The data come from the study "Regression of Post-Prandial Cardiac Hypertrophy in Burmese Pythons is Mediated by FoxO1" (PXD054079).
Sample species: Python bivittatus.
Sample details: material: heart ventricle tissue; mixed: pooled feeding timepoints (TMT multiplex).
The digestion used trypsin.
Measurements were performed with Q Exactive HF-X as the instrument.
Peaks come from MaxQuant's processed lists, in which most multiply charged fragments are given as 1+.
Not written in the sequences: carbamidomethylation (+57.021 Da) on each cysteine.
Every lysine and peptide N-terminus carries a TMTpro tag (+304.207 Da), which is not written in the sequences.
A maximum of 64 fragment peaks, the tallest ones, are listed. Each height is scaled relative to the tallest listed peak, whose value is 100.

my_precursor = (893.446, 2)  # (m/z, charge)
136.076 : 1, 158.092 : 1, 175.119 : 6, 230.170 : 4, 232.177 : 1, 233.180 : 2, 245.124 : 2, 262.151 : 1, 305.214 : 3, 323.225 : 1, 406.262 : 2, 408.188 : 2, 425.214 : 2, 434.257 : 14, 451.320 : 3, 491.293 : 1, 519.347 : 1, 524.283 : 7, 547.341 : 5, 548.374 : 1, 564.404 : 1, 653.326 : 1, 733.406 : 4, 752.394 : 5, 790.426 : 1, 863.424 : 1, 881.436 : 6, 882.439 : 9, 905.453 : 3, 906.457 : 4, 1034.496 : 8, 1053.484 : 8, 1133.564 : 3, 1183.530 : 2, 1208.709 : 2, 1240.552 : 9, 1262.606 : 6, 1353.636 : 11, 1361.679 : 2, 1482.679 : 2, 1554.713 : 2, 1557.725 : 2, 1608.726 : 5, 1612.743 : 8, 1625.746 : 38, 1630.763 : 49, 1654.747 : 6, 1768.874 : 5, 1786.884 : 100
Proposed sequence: EIGEGDEVEVYSR
Estimated probability: 99%
Other possibilities: -
Chemical formula: C70[13C]7H121N17[15N]2O29 | Calculated monoisotopic mass: 1784.8753 Da | Backbone bonds with an ion: 11 of 12 | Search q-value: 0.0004 | Protein match: Fragile X mental retardation syndrome-related protein 1 isoform X1 (FXR1, A0A9F2QU27) | Species: Python bivittatus | Residues the ladder does not order: G3-E4
Fragment assignments:
175.119 y1+
262.151 y2+
425.214 y3+
524.283 y4+
653.326 y5+
752.394 y6+
881.436 y7+
1053.484 y9+
434.257 b1+
547.341 b2+
733.406 b4+
790.426 b5+
905.453 b6+
1034.496 b7+
1133.564 b8+
1262.606 b9+
1361.679 b10+
158.092 y1-NH3+
245.124 y2-NH3+
408.188 y3-NH3+
863.424 y7-H2O+
406.262 a1+
519.347 a2+
136.076 imm Y
305.214 whole tag